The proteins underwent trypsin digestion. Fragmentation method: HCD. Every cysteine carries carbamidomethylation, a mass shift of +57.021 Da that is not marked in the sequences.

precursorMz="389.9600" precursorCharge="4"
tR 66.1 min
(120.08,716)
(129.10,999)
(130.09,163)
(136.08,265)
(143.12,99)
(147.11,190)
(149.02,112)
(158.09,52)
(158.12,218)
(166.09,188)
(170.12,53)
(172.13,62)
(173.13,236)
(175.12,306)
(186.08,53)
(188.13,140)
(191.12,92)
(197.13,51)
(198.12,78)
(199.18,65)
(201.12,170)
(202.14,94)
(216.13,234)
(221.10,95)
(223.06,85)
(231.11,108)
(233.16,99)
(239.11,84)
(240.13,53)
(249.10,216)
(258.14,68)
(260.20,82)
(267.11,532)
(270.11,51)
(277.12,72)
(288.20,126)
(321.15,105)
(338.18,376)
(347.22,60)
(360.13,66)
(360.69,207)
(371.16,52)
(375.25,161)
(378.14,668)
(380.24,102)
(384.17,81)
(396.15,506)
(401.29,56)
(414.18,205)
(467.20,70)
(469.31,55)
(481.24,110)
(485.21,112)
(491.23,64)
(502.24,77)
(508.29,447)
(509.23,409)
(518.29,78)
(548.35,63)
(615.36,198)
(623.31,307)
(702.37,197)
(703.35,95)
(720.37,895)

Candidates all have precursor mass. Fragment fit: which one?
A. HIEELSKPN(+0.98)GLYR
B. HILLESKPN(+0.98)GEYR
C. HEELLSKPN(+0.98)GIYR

Option C, HEELLSKPN(+0.98)GIYR.

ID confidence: 90%
Assignments:
imm(Y) 136.08
y1-NH3 158.09
internal-LS-CO 173.13
y1 175.12
internal-SK-H2O 198.12
internal-LS 201.12
internal-SK 216.13
a2 239.11
b2-H2O 249.10
b2 267.11
internal-PN(+0.98)G 270.11
y2-NH3 321.15
y2 338.18
y6^2 360.69
b3-H2O 378.14
b3 396.15
a4 481.24
b4-H2O 491.23
y4 508.29
b4 509.23
y5 623.31
y6 720.37